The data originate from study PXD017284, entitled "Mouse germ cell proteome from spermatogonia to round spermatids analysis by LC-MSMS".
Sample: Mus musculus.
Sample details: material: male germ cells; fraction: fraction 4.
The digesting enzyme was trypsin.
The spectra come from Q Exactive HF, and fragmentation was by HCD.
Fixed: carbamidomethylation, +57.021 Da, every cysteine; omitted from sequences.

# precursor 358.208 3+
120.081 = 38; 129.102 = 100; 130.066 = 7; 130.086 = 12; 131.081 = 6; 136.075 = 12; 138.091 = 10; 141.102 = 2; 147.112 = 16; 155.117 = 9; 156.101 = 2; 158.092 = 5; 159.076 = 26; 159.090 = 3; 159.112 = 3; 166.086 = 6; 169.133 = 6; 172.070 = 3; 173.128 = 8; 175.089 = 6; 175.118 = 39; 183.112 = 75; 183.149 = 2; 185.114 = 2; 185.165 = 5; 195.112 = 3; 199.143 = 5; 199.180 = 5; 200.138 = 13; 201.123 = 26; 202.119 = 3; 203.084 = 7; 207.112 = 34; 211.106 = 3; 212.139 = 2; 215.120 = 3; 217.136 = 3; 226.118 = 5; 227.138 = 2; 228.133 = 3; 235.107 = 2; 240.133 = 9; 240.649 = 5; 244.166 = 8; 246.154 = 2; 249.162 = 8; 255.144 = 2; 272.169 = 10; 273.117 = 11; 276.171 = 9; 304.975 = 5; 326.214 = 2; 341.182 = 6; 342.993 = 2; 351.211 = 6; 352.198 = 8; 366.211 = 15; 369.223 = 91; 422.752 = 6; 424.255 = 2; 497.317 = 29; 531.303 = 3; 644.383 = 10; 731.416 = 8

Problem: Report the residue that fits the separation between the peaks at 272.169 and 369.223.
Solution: They sit 97.054 apart, and that matches proline (P) (residue mass 97.053).

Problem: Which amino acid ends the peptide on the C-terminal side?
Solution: Arginine [R].

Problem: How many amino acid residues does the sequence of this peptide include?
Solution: A total of 9 residues.

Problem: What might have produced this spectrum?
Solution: EVLSFKPPR (prob. 99%)

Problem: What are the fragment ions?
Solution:
y1: 175.118
y2: 272.169
y3: 369.223
y3++: 185.114
y4: 497.317
y4++: 249.162
y5: 644.383
y6: 731.416
y6++: 366.211
y7++: 422.752
y1-NH3: 158.092
y2-NH3: 255.144
y3-H2O: 351.211
y3-NH3: 352.198
y4-NH3++: 240.649
b2-H2O: 211.106
a2: 201.123
Imm-F: 120.081